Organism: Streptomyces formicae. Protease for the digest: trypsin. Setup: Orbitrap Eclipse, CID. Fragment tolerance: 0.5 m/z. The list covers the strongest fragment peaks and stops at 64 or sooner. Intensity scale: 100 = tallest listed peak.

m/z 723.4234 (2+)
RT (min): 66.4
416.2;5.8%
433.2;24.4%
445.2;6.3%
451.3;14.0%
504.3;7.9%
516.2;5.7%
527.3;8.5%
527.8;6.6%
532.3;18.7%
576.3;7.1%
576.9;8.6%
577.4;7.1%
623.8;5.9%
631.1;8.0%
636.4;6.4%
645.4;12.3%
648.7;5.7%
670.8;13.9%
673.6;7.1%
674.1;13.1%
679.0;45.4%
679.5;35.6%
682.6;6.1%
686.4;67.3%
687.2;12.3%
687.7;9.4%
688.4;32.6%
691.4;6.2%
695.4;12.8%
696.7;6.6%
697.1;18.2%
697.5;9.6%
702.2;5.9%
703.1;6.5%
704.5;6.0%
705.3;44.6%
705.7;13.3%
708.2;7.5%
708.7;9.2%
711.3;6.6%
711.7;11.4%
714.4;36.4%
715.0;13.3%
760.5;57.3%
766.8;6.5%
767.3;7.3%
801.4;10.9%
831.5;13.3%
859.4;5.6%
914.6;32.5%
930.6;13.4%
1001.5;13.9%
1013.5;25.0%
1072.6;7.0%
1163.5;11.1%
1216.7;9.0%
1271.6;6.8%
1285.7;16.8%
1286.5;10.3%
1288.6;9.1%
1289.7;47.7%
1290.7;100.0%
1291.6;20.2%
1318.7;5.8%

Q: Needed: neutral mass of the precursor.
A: From (m/z − 1.00728) × 2 we get 1444.832 Da.

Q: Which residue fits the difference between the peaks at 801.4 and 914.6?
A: The peaks are 113.2 apart, matching leucine or isoleucine (L/I) with residue mass 113.1.

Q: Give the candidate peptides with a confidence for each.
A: [+304.2071]-QVLDAVAAQAR
Match confidence: near certain

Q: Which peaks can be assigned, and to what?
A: 433.2 (b(1)), 445.2 (y(4)), 504.3 (a(2)), 516.2 (y(5)), 532.3 (b(2)), 645.4 (b(3)), 686.4 (y(7)), 687.2 (y(7) 13C), 714.4 (prec-H2O^2+), 760.5 (b(4)), 801.4 (y(8)), 831.5 (b(5)), 914.6 (y(9)), 930.6 (b(6)), 1001.5 (b(7)), 1013.5 (y(10)), 1072.6 (b(8)), 1271.6 (b(10))

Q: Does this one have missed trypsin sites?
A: The peptide contains none.

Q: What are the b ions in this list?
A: b1, b2, b3, b4, b5, b6, b7, b8 and b10.

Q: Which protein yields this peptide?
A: chorismate mutase (KY5_7676, A0A291QMI0), residues 89 to 99.